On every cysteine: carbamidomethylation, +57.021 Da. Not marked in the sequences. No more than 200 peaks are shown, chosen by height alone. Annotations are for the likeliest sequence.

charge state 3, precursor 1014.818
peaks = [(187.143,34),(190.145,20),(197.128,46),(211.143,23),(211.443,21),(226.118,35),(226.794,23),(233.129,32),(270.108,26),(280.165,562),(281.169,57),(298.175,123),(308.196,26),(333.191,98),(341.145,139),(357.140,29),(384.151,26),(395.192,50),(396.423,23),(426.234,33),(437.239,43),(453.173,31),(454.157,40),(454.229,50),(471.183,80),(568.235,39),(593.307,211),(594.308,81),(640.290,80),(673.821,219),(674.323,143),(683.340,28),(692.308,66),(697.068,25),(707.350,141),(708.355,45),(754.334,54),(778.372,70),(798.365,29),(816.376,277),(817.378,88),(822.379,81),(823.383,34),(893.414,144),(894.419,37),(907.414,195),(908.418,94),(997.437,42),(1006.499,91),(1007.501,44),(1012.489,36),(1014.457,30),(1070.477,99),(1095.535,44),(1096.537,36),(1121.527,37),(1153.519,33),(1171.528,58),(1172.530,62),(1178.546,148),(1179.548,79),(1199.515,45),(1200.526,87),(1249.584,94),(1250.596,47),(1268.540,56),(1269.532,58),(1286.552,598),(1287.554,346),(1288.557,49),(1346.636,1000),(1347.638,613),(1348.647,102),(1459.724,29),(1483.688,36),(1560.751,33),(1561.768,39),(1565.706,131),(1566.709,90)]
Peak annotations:
mz,ion
333.191,y2 +WK
593.307,y4 +PY
707.350,y5 +N
822.379,y6 +D
893.414,y7 +A
1006.499,y8 +I
1121.527,y9 +D
1178.546,y10 +G
1249.584,y11 +A
1346.636,y12 +P
673.821,y12 2+
1459.724,y13 +I
357.140,b4
471.183,b5 +N
568.235,b6 +P
778.372,b8 +PL
907.414,b9 +E
1070.477,b10 +Y
1171.528,b11 +T
1286.552,b12 +D
453.173,b5-H2O
454.157,b5-NH3
1153.519,b11-H2O
1268.540,b12-H2O
1269.532,b12-NH3
1565.706,b15-H2O
197.128,int(PV)
211.143,int(PL)
226.118,int(PAG)
270.108,int(PGD)
280.165,int(PVT-H2O)
298.175,int(PVT)
308.196,int(PPL)
341.145,int(PAGD)
384.151,int(PGDN)
437.239,int(PPLE)
454.229,int(PAGDI)
281.169,int(PVT-H2O) 13C
594.308,y4 13C
674.323,y12 2+ 13C
708.355,y5 13C
823.383,y6 13C
894.419,y7 13C
908.418,b9 13C
1007.501,y8 13C
1172.530,b11 13C
1179.548,y10 13C
1250.596,y11 13C
1287.554,b12 13C
1288.557,b12 13C2
1347.638,y12 13C
1348.647,y12 13C2
1566.709,b15-H2O 13C
Sequence: SPGDNPPLEYTDPVTIPAGDIADNPYWK (99%)
Theoretical neutral mass: 3041.4294 Da
Bonds covered: 19 of 27
Protein: NADH-ubiquinone oxidoreductase-like protein (CTHT_0063510, G0SEF0)
Protein positions: 55-82
Organism: Chaetomium thermophilum
Observed mass: 3041.432 Da
Peptide ends: one end was not made by the enzyme
Order taken from the database: S1-D4, P7-L8, P13-T15, P25-Y26, W27-K28

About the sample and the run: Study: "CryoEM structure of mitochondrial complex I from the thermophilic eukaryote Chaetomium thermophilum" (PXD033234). Biological source: Thermochaetoides thermophila. Protease: trypsin. Acquired on Orbitrap Fusion Lumos with HCD.